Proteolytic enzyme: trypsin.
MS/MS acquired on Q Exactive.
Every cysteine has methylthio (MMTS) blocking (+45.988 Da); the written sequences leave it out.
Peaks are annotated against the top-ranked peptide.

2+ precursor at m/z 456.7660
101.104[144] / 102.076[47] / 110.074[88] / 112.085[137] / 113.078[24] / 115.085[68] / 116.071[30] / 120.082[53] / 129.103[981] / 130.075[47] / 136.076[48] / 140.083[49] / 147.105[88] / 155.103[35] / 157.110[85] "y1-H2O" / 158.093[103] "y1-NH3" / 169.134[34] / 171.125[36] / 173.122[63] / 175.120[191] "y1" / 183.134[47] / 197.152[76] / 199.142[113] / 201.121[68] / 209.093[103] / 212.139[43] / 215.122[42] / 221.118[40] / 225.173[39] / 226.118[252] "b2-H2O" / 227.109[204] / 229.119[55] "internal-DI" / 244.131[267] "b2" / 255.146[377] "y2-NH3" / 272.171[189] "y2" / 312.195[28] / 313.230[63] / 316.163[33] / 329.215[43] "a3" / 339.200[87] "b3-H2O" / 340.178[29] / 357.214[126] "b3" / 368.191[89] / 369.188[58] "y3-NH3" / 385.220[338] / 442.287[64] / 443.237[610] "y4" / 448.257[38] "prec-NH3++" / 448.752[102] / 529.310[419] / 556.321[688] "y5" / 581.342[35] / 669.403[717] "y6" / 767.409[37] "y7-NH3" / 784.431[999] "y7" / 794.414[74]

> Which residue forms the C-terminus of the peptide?
Arginine (R)

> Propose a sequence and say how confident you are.
KDIIGNPR (confidence 99%)

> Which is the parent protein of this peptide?
Heat shock cognate 70 kDa protein (KY290_008342, A0ABQ7W839), residues 257 to 264.